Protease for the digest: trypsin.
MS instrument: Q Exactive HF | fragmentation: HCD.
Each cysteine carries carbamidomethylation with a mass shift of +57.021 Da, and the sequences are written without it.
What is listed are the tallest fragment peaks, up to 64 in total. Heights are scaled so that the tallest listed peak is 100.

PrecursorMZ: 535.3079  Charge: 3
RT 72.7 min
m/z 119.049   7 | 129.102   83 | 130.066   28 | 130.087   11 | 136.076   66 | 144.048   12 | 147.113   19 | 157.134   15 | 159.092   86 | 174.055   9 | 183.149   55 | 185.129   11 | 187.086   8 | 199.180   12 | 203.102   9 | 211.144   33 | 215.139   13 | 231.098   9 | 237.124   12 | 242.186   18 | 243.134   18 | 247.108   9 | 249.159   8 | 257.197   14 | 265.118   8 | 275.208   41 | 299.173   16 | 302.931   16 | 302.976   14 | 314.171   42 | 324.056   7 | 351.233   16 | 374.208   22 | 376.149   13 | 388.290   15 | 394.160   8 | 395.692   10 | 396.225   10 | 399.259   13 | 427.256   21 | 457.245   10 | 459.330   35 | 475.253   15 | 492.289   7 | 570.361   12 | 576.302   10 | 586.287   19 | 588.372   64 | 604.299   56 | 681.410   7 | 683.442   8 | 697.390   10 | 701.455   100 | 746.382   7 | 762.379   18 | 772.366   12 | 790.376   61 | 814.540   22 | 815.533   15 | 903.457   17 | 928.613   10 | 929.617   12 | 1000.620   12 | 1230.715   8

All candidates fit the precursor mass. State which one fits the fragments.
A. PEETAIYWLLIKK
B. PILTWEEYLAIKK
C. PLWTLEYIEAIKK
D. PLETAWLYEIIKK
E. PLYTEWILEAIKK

E, sequence PLYTEWILEAIKK. Matched b and y ion counts: 3 for A, 6 for B, 10 for C, 5 for D and 17 for E.

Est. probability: 99%
Ion assignments:
701.455	y6+
159.092	W immonium
129.102	y1-H2O+
136.076	Y immonium
588.372	y5+
790.376	b6+
604.299	b5+
183.149	a2+
314.171	int. LEA
275.208	y2+
459.330	y4+
211.144	b2+
814.540	y7+
374.208	b3+
427.256	int. ILEA
147.113	y1+
586.287	b5-H2O+
242.186	int. IK
243.134	int. LE
762.379	a6+
903.457	b7+
351.233	y6++
475.253	b4+
157.134	int. AI-CO
388.290	y3+
257.197	y2-H2O+
215.139	int. LE-CO
376.149	int. YTE-H2O
399.259	y7-NH3++
1000.620	y8+
570.361	y5-H2O+
772.366	b6-H2O+
237.124	int. YT-CO
185.129	int. AI
130.087	y1-NH3+
576.302	a5+
457.245	b4-H2O+
697.390	y11++
231.098	int. TE
247.108	int. YT-H2O
203.102	int. TE-CO
394.160	int. YTE
265.118	int. YT
1230.715	y10+
683.442	y6-H2O+